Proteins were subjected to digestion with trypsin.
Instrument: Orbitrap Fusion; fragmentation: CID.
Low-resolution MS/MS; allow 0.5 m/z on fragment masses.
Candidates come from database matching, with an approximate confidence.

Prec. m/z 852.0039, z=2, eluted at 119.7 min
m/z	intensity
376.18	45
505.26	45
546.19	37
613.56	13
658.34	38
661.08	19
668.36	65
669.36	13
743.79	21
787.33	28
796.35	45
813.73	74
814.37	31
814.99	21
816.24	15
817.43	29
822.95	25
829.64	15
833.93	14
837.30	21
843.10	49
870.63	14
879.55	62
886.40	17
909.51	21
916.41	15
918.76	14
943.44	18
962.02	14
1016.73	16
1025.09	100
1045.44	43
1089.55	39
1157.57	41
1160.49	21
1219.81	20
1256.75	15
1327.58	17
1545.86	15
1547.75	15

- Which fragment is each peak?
  * 376.18 = y1
* 546.19 = y3
* 817.43 = y6
* 916.41 = y7
* 1045.44 = y8
* 1160.49 = y9
* 658.34 = b4
* 787.33 = b5
* 886.40 = b6
* 943.44 = b7
* 1157.57 = b9
* 1327.58 = b11
* 843.10 = p-H2O^2+

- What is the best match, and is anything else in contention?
  (tmt)-TLVDEVGVDVAK(tmt)
P(correct): 99%

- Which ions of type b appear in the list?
  b4, b5, b6, b7, b9 and b11.

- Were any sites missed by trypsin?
  None.

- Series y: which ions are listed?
  y1, y3, y6, y7, y8 and y9.